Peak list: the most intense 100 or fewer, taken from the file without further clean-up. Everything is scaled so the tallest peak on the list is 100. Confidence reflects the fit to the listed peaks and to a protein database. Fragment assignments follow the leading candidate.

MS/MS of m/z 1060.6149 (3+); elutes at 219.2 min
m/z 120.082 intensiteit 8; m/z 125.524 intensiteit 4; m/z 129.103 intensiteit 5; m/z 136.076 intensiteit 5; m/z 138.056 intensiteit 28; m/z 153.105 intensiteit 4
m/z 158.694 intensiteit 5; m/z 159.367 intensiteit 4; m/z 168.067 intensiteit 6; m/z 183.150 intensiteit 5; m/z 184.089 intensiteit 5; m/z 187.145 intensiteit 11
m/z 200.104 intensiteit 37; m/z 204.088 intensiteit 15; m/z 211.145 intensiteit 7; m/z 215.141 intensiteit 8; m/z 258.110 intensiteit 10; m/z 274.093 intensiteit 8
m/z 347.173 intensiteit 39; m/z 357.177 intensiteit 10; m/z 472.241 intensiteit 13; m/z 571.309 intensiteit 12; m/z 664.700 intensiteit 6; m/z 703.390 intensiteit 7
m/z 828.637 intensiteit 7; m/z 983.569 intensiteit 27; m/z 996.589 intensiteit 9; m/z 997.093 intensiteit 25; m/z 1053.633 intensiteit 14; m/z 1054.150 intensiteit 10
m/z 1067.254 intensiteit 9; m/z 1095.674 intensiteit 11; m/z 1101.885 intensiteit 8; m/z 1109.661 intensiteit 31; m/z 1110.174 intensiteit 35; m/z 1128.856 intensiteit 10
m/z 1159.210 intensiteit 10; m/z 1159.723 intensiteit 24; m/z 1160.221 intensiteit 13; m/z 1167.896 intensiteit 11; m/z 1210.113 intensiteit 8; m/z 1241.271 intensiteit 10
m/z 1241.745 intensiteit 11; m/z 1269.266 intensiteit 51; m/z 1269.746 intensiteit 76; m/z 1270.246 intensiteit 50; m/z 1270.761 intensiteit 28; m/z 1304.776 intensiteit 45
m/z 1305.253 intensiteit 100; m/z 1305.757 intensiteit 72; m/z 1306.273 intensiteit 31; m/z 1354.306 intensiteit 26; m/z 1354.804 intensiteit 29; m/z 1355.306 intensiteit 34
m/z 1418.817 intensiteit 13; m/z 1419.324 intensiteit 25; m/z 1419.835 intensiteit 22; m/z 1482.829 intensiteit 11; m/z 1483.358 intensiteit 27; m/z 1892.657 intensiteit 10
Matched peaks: 136.076 immonium Y, 187.145 a2, 215.141 b2, 357.177 internal QEV, 472.241 b4, 571.309 b5, 996.589 y17(2+), 997.093 y17(2+) 13C, 1095.674 y9, 1109.661 y19(2+), 1159.210 y20(2+), 1269.266 y22(2+), 1304.776 y23(2+), 1354.306 y24(2+), 1354.804 y24(2+) 13C, 1355.306 y24(2+) 13C2, 1418.817 y25(2+), 1419.324 y25(2+) 13C, 1419.835 y25(2+) 13C2, 1482.829 y26(2+)
Best match: TIQEVAGYVLIALNTVERIPLENLQIIR picked at isotope +1 - 90%
Formula: C144H244N38O42
Calculated mass: 3177.8125 Da
Bonds covered: 9 of 27
Source protein: Epidermal growth factor receptor (EGFR, P00533)
Location: 81-108
Protein's organism: Homo sapiens
Precursor neutral mass: 3178.823 Da (M+1 peak)
Residues whose order the peaks leave open: T1-I2, G7-Y8, A12-I19, P20-R28

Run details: Origin (species): Homo sapiens. Sample details: strain: MDA-MB-231 parental; material: conditioned medium (secretome); treatment: hypoxia (1% oxygen); time: 24 h; medium: serum-free DMEM; method: label-free. Enzyme: trypsin. The fragments were produced by HCD.